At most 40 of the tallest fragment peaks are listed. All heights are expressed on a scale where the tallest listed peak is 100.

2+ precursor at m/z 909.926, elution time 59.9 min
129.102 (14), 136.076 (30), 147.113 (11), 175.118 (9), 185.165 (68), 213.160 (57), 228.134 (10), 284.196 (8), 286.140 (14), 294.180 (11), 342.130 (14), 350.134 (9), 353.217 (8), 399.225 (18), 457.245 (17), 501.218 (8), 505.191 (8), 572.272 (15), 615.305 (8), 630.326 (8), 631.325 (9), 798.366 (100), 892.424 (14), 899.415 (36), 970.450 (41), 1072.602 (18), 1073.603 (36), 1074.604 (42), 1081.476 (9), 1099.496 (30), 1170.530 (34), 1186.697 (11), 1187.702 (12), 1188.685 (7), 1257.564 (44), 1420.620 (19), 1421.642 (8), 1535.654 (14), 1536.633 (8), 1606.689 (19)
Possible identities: {"LVADYSAEATPEDYFK": 0.99}
Mods: none
Molecular formula: C83H119N17O29
Monoisotopic mass: 1817.8360 Da
Share of listed intensity explained: 75%
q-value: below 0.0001
Precursor neutral mass: 1817.837 Da
Matched peaks: 129.102 (y1-H2O), 136.076 (imm Y), 147.113 (y1), 185.165 (a2), 213.160 (b2), 284.196 (b3), 286.140 (VAD internal), 294.180 (y2), 342.130 (PED internal), 350.134 (ADY internal), 399.225 (b4), 457.245 (y3), 505.191 (PEDY internal), 572.272 (y4), 798.366 (y6), 899.415 (y7), 970.450 (y8), 1081.476 (y9-H2O), 1099.496 (y9), 1170.530 (y10), 1257.564 (y11), 1420.620 (y12), 1535.654 (y13), 1606.689 (y14)

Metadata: The sample was taken from Maribacter sp. MAR_2009_72. The sample: strain: MAR_2009_72 (DSM 29384); material: cells; medium: HaHa_100V with 0.3 g/L casamino acids; treatment: galactose; dose: 2 g/L; time: harvest at OD600 0.25. Digestion was done with trypsin. Acquired on Q Exactive HF with HCD.